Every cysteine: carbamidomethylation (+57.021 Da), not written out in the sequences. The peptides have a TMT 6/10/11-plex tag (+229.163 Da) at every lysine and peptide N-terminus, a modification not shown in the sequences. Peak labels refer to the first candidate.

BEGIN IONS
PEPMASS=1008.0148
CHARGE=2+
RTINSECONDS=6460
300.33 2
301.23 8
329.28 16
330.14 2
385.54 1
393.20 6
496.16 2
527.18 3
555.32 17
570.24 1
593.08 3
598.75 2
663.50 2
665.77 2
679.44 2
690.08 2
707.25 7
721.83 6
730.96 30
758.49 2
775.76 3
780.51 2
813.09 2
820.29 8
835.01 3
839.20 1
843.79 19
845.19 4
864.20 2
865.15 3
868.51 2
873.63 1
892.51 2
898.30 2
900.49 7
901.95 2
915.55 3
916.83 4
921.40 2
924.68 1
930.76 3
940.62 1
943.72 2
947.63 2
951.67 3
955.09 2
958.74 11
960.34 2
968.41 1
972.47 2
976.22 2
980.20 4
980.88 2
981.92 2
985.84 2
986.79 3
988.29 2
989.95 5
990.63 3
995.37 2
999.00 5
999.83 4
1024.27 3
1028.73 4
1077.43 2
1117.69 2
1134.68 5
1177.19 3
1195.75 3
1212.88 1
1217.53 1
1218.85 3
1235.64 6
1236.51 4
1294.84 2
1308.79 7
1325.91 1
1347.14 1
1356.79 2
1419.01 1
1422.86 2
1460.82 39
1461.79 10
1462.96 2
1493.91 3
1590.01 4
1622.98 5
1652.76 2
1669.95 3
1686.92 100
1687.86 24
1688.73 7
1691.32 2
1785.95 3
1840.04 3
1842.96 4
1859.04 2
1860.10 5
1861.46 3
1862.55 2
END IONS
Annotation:
| m/z | ion |
|---|---|
| 393.20 | y3+ |
| 707.25 | y6+ |
| 1134.68 | y9+ |
| 1235.64 | y10+ |
| 1460.82 | y12+ |
| 730.96 | y12++ |
| 1686.92 | y14+ |
| 843.79 | y14++ |
| 329.28 | b1+ |
| 555.32 | b3+ |
| 1195.75 | b8+ |
| 1308.79 | b9+ |
| 1422.86 | b10+ |
| 1493.91 | b11+ |
| 1622.98 | b12+ |
| 1117.69 | y9-NH3+ |
| 1669.95 | y14-NH3+ |
| 301.23 | a1+ |
| 1236.51 | y10+ isotope |
| 1461.79 | y12+ isotope |
| 1687.86 | y14+ isotope |
Ranked matches:
1) VPEPQTQWINAESMR - confident
Molecular formula: C85[13C]4H140N23[15N]O27S; Precursor mass error: +0.3 ppm; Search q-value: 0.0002; Protein: tRNA threonylcarbamoyladenosine dehydratase 2 (PAPYR_2834, A0ABQ8UP67); Location: 374-388; Protein's organism: Paratrimastix pyriformis; Neutral mass: 2014.015 Da

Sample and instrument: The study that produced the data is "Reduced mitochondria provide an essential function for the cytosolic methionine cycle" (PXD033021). Taxonomy: Paratrimastix pyriformis. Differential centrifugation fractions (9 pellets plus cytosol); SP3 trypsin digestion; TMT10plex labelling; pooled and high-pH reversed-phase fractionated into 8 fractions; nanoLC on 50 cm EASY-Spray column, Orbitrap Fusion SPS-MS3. Sample details: material: cells; tmt channels: differential centrifugation subcellular fractions (LOPIT). Protein cleavage by trypsin. Fragmentation: CID; instrument: Orbitrap Fusion. MS2 resolution: low (0.5 m/z tolerance).